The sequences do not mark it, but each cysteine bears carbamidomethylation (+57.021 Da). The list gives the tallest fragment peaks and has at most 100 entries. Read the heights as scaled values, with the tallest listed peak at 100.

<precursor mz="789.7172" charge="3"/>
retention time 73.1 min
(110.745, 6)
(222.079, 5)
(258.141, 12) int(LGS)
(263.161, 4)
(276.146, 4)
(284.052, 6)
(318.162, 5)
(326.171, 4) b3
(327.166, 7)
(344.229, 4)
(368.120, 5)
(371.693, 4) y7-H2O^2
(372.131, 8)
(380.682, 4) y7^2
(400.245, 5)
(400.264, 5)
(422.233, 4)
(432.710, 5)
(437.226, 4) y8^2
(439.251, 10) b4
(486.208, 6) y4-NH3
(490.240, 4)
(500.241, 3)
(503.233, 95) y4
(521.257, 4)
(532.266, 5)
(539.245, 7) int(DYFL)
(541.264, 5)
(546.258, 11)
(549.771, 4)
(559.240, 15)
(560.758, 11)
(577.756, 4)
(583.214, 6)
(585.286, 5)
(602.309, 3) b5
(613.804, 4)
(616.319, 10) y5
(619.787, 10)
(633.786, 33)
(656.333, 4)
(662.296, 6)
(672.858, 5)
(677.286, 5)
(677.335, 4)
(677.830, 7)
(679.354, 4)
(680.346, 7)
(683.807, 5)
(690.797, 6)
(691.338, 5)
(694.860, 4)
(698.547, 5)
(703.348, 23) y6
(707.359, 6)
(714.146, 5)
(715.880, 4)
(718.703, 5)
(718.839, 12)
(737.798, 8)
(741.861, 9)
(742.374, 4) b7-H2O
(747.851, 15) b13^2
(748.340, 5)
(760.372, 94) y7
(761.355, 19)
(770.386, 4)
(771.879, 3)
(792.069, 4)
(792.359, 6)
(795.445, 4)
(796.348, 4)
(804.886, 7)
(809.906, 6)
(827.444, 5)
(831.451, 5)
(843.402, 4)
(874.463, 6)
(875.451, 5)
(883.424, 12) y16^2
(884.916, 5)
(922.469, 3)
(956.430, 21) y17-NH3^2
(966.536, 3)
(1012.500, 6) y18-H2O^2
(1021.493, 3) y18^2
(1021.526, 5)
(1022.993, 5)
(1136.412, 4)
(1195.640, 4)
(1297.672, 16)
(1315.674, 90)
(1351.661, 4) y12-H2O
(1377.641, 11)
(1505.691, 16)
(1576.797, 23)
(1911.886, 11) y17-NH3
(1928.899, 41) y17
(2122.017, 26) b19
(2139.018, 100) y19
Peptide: DIPLYGTTHADYFLGSIPCAR
Certainty: 0.99
Competing matches: none close
Modified residues: only the fixed ones; Explained intensity: 47%; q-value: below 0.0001; Measured neutral mass: 2366.130 Da

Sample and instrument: The digestion used trypsin.